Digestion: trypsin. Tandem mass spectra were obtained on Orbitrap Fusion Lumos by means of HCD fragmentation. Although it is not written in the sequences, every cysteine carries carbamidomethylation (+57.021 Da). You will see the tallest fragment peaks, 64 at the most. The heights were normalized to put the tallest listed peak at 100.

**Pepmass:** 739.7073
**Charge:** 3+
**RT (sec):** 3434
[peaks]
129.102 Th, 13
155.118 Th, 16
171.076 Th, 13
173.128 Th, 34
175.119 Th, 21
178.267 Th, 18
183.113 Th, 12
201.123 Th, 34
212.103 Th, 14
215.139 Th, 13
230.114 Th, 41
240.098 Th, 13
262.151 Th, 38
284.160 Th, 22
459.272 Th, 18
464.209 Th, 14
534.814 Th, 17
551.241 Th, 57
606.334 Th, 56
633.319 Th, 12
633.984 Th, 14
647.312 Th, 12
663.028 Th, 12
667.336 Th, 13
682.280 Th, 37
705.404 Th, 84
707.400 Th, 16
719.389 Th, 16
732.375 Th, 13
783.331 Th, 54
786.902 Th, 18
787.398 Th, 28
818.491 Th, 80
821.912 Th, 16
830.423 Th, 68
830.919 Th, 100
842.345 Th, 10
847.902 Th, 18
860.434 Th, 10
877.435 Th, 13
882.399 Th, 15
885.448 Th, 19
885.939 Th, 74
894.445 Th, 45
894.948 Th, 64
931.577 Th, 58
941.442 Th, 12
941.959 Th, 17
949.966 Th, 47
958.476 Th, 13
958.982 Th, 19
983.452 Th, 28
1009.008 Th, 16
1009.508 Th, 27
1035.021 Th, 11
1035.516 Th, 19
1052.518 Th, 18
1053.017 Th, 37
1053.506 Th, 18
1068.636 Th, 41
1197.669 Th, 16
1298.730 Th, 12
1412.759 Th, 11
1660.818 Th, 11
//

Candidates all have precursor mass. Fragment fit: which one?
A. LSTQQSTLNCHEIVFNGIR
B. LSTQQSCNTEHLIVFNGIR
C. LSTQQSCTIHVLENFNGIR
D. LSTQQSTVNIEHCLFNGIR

The answer is B.

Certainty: 0.99
Assigned peaks: y14(2+) isotope = 830.919 | y6 = 705.404 | y7 = 818.491 | y15-NH3(2+) = 885.939 | y14(2+) = 830.423 | y15(2+) isotope = 894.948 | y8 = 931.577 | y5 = 606.334 | y16-NH3(2+) = 949.966 | y15(2+) = 894.445 | y9 = 1068.636 | internal TQ = 230.114 | y18(2+) isotope = 1053.017 | b2 = 201.123 | a2 = 173.128 | y13(2+) isotope = 787.398 | y17(2+) isotope = 1009.508 | b3-H2O = 284.160 | y1 = 175.119 | y15-H2O(2+) = 885.448 | y16(2+) isotope = 958.982 | y18(2+) = 1052.518 | y4 = 459.272 | y13(2+) = 786.902 | y9(2+) = 534.814 | y17(2+) = 1009.008 | y14-NH3(2+) = 821.912 | y10 = 1197.669 | internal TQ-H2O = 212.103 | y16(2+) = 958.476 | y11 = 1298.730 | b2-H2O = 183.113 | y12 = 1412.759